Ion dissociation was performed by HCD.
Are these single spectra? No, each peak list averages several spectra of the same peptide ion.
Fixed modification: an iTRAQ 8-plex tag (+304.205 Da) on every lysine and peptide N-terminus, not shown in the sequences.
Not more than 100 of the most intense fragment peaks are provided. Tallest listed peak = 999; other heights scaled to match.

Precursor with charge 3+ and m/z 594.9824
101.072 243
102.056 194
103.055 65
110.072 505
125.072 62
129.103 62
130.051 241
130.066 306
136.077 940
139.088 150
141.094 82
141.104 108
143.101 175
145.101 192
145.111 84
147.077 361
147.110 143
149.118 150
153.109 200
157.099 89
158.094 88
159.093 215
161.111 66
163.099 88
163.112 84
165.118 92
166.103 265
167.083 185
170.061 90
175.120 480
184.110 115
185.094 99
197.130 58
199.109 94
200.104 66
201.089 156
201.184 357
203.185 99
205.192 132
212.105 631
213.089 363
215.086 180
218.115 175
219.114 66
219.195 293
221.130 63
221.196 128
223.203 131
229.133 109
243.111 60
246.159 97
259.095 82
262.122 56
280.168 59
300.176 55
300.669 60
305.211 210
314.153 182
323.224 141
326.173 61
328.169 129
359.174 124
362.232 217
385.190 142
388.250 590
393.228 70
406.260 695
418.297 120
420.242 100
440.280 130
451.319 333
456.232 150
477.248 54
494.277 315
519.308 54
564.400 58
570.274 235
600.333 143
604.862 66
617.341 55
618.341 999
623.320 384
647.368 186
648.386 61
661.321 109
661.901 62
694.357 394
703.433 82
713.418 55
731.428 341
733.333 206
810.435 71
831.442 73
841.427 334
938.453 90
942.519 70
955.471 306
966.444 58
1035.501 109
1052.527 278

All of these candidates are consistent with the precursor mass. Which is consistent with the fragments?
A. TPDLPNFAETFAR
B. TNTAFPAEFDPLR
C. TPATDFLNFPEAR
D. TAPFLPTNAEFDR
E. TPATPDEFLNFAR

TPDLPNFAETFAR, candidate A. Matched b and y ions per candidate: 13 for A, 3 for B, 3 for C, 3 for D and 4 for E.

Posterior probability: 0.99
Peak labels: 618.341 [b3] | 406.260 [b1] | 175.120 [y1] | 694.357 [y6] | 623.320 [y5] | 731.428 [b4] | 841.427 [y7] | 494.277 [y4] | 955.471 [y8] | 1052.527 [y9] | 305.211 [cleaved tag] | 102.056 [Imm-E] | 600.333 [b3-H2O] | 359.174 [PNF internal] | 1035.501 [y9-NH3] | 229.133 [y2-NH3] | 246.159 [y2] | 938.453 [y8-NH3] | 158.094 [y1-NH3] | 703.433 [a4] | 393.228 [y3] | 942.519 [b6] | 326.173 [PDL internal] | 713.418 [b4-H2O] | 477.248 [y4-NH3]